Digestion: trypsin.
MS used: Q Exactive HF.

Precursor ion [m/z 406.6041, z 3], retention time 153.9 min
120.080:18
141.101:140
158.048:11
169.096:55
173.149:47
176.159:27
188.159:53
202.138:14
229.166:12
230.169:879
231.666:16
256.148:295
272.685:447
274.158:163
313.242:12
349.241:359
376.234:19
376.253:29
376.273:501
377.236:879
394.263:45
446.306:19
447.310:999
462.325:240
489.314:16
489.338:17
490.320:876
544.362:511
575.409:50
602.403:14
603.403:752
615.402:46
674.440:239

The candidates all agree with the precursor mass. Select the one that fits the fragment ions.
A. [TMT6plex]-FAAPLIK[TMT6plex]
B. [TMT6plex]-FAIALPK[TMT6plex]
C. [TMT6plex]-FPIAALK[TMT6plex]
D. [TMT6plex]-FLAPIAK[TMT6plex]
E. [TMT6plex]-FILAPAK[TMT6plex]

E, that is, [TMT6plex]-FILAPAK[TMT6plex]. Ion matches (b and y): 2 for A, 2 for B, 2 for C, 4 for D and 9 for E.

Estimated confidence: confident, 99%
Interpreted peaks: 120.08 Imm-F; 141.10 int(AP-CO); 169.10 int(AP); 230.17 cleaved tag; 272.69 y3(2+); 349.24 a1; 376.27 y1; 377.24 b1; 447.31 y2; 462.33 a2; 490.32 b2; 544.36 y3; 575.41 a3; 603.40 b3; 615.40 y4; 674.44 b4